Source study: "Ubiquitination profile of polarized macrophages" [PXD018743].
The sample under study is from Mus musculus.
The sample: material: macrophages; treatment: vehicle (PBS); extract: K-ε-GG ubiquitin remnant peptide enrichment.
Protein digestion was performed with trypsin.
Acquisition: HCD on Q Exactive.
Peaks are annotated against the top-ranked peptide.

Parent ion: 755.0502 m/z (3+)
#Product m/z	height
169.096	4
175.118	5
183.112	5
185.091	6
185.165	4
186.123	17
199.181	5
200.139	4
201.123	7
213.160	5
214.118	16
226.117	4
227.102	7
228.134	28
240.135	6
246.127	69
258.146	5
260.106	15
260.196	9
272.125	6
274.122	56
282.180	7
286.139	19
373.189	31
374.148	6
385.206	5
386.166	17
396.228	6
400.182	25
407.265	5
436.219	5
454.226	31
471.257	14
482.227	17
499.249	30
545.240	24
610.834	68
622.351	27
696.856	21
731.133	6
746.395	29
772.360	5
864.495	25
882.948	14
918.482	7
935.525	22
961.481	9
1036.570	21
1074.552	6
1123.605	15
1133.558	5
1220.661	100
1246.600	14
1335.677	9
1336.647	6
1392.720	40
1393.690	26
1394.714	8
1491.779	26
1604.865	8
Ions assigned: y2 at 260.196 | y3 at 407.265 | y5 at 622.351 | y6 at 864.495 | y7 at 935.525 | y8 at 1036.570 | y9 at 1123.605 | y10 at 1220.661 | y10^2 at 610.834 | y11 at 1335.677 | y12 at 1392.720 | y12^2 at 696.856 | y13 at 1491.779 | y13^2 at 746.395 | y14 at 1604.865 | y15^2 at 882.948 | b3 at 286.139 | b4 at 400.182 | b5 at 499.249 | b7 at 772.360 | b5-NH3 at 482.227 | a3 at 258.146 | a5 at 471.257 | int(PS) at 185.091 | int(IV-CO) at 185.165 | int(NV-CO) at 186.123 | int(IN-CO) at 200.139 | int(IV) at 213.160 | int(NV) at 214.118 | int(IN) at 228.134 | int(C[Carbamidomethyl]I-CO) at 246.127 | int(VC[Carbamidomethyl]) at 260.106 | int(VGD) at 272.125 | int(C[Carbamidomethyl]I) at 274.122 | int(VC[Carbamidomethyl]I) at 373.189 | int(NVC[Carbamidomethyl]) at 374.148 | int(IVGD) at 385.206
Top hit: GDINVC[Carbamidomethyl]IVGDPSTAK[GG]SQFLK
Confidence: 0.99
Modifications: carbamidomethylation on C6 and a diglycine remnant of ubiquitin on K15
Mass error: -1.2 ppm
Matched intensity: 79%
Bond coverage: 15 of 19
Protein match: DNA replication licensing factor MCM6 (Mcm6, P97311)
Neutral mass: 2262.129 Da
Order not fixed by the main ion series: G1-I3, S16-Q17, L19-K20